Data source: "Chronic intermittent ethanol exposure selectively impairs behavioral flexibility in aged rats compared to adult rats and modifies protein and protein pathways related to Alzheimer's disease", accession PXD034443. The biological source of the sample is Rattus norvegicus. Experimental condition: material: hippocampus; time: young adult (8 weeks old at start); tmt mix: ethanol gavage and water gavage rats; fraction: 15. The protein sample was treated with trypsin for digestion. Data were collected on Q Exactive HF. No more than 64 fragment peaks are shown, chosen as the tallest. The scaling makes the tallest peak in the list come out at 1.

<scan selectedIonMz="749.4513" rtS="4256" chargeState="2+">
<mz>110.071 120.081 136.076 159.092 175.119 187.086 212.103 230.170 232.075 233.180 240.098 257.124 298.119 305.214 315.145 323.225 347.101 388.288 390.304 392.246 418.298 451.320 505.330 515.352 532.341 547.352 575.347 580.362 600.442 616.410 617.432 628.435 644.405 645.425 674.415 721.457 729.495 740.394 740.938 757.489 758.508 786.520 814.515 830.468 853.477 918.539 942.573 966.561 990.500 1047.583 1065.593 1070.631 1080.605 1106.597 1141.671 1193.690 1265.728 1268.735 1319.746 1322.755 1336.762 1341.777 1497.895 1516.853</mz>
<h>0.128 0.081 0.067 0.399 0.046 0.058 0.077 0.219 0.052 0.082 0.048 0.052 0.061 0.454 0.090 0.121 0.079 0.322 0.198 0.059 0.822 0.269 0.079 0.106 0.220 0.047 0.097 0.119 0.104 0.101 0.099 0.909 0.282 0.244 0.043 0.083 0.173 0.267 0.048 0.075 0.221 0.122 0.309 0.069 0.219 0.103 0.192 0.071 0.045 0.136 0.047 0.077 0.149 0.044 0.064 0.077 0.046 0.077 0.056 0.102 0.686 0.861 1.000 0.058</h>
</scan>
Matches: {"(tmtpro)-LNILC(cam)EK(tmtpro)": "99%"}
Mods: a TMTpro tag on the N-terminus, carbamidomethylation on C5 and a TMTpro tag on K7
Calculated mass: 1496.8882 Da
Error: -0.1 ppm
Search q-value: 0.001
From protein: Lipoyl amidotransferase LIPT1, mitochondrial (Lipt1, A0A8I5ZRJ8)
Species: Rattus norvegicus
Stretches of unproven order: none
Marked peaks:
451.320  y_1+
580.362  y_2+
740.394  y_3+
853.477  y_4+
966.561  y_5+
1080.605  y_6+
418.298  b_1+
532.341  b_2+
645.425  b_3+
758.508  b_4+
918.539  b_5+
1047.583  b_6+
390.304  a_1+
617.432  a_3+
740.938  parent-NH3++
1497.895  parent+
305.214  intact tag